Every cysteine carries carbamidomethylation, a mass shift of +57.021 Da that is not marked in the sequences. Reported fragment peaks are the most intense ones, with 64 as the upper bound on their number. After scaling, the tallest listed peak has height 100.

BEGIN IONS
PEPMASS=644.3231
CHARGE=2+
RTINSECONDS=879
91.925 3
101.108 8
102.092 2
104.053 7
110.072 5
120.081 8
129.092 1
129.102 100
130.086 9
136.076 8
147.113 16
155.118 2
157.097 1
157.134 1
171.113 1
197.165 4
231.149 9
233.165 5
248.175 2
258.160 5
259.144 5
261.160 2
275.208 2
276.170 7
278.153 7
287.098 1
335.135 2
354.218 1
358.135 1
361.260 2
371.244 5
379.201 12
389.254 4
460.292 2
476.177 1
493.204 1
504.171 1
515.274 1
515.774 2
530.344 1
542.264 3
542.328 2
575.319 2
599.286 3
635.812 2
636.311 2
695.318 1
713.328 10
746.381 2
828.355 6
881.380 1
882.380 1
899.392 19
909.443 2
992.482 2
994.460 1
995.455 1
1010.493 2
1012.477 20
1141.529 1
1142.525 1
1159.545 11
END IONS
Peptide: KFIADNGYTMK
Estimated confidence: 99%
PTMs: none
Error: -1.0 ppm
Cleavages seen: 10 of 10
Neutral mass: 1286.632 Da
Fragment assignments: a1 = 101.108, M immonium = 104.053, F immonium = 120.081, y1-H2O = 129.102, y1-NH3 = 130.086, Y immonium = 136.076, y1 = 147.113, FI-CO internal = 233.165, a2 = 248.175, b2-H2O = 258.160, b2-NH3 = 259.144, FI internal = 261.160, b2 = 276.170, y2 = 278.153, DNG internal = 287.098, NGY internal = 335.135, ADNG internal = 358.135, a3 = 361.260, b3-H2O = 371.244, y3 = 379.201, b3 = 389.254, b4 = 460.292, y4 = 542.264, b5 = 575.319, y5 = 599.286, prec-NH3++ = 635.812, prec-NH3++ isotope = 636.311, y6-H2O = 695.318, y6 = 713.328, b7 = 746.381, y7 = 828.355, y8-H2O = 881.380, y8 = 899.392, b8 = 909.443, b9-H2O = 992.482, y9-H2O = 994.460, y9-NH3 = 995.455, b9 = 1010.493, y9 = 1012.477, b10 = 1141.529, y10-NH3 = 1142.525, y10 = 1159.545

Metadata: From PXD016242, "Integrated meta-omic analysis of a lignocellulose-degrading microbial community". Proteolysis was carried out with trypsin. Instrument: Q Exactive (fragmentation by HCD).